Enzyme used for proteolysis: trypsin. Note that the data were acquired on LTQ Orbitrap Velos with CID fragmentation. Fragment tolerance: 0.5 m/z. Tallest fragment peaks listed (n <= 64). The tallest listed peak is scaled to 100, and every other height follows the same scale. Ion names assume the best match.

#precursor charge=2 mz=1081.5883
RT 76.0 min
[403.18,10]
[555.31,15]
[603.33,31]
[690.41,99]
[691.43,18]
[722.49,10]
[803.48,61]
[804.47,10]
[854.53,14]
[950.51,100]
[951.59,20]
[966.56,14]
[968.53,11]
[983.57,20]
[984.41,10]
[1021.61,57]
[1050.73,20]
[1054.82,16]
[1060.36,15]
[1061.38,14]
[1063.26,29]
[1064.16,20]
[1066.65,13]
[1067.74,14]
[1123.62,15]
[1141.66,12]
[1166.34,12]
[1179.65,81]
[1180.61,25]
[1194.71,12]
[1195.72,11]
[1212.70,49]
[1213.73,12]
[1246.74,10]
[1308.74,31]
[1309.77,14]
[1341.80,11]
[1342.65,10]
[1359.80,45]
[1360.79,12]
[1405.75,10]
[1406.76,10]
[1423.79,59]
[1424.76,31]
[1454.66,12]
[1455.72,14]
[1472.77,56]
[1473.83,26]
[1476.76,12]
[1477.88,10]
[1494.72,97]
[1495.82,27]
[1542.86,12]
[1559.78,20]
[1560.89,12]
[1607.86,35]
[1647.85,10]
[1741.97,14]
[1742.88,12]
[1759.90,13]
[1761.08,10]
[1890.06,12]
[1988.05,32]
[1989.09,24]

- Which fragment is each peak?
  403.18 is y3, 603.33 is y5, 690.41 is y6, 803.48 is y7, 950.51 is y8, 1021.61 is y9, 1179.65 is y11, 1308.74 is y12, 1423.79 is y13, 1494.72 is y14, 1607.86 is y15, 968.53 is y18²⁺, 555.31 is b5, 854.53 is b8, 983.57 is b9, 1141.66 is b11, 1212.70 is b12, 1359.80 is b13, 1472.77 is b14, 1559.78 is b15, 1759.90 is b17, 1988.05 is b19, 1405.75 is y13-H2O, 1476.76 is y14-H2O, 722.49 is b7-NH3, 966.56 is b9-NH3, 1066.65 is b10-H2O, 1123.62 is b11-H2O, 1194.71 is b12-H2O, 1341.80 is b13-H2O, 1455.72 is b14-NH3, 1542.86 is b15-NH3, 1741.97 is b17-H2O, 691.43 is y6+i, 951.59 is y8+i, 984.41 is b9+i, 1180.61 is y11+i, 1195.72 is b12-H2O+i, 1213.73 is b12+i, 1309.77 is y12+i, 1342.65 is b13-H2O+i, 1360.79 is b13+i, 1406.76 is y13-H2O+i, 1424.76 is y13+i, 1473.83 is b14+i, 1477.88 is y14-H2O+i, 1495.82 is y14+i, 1560.89 is b15+i, 1742.88 is b17-H2O+i, 1761.08 is b17+i, 1989.09 is b19+i

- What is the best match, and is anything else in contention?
  IITNLLADETGAFLSSLEVR [firm]

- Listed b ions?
  b5, b8, b9, b11, b12, b13, b14, b15, b17 and b19.

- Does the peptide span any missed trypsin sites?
  There are none.

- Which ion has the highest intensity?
  Assignment for m/z 950.51: y8, i.e. the last 8 residues (FLSSLEVR), charge 1+.

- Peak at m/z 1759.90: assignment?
  Identity of m/z 1759.90: b17 - the first 17 residues (IITNLLADETGAFLSSL), charge 1+.